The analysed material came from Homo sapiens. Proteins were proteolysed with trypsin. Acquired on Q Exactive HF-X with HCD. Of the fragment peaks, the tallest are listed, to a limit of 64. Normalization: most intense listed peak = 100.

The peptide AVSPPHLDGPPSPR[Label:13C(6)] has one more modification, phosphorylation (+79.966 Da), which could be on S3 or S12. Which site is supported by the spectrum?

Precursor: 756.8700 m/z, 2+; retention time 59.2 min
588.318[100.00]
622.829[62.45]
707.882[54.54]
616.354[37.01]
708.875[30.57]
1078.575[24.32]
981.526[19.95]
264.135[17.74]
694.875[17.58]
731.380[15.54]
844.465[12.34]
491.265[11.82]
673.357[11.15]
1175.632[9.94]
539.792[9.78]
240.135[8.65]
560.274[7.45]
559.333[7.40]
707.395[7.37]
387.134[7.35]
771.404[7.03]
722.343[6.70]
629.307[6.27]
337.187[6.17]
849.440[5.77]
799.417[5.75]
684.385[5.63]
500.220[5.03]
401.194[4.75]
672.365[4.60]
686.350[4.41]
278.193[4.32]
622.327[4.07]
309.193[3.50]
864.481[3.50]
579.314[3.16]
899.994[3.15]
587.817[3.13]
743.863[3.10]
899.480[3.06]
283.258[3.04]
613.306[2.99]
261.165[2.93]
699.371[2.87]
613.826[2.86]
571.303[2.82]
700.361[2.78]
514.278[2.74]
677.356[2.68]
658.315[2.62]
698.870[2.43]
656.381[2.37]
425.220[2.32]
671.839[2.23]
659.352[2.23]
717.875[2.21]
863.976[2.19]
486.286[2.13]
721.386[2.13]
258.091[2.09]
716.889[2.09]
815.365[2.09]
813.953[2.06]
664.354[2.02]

Compatible with y11++ at 588.318, y6 at 616.354 and y10 at 1078.575: S3. Not compatible: S12. The answer is S3, corresponding to AVS[Phospho]PPHLDGPPSPR[Label:13C(6)].

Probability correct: 0.99
Peak labels: [(240.135, "b3-H3PO4"), (261.165, "y2-NH3"), (278.193, "y2"), (337.187, "b4-H3PO4"), (491.265, "y9++"), (539.792, "y10++"), (559.333, "y5"), (571.303, "b6-H3PO4"), (579.314, "y11-H2O++"), (588.318, "y11++"), (616.354, "y6"), (622.829, "y12-H3PO4++"), (672.365, "y13-H3PO4++"), (684.385, "b7-H3PO4"), (707.882, "prec-H3PO4++"), (731.380, "y7"), (799.417, "b8-H3PO4"), (844.465, "y8"), (981.526, "y9"), (1078.575, "y10"), (1175.632, "y11")]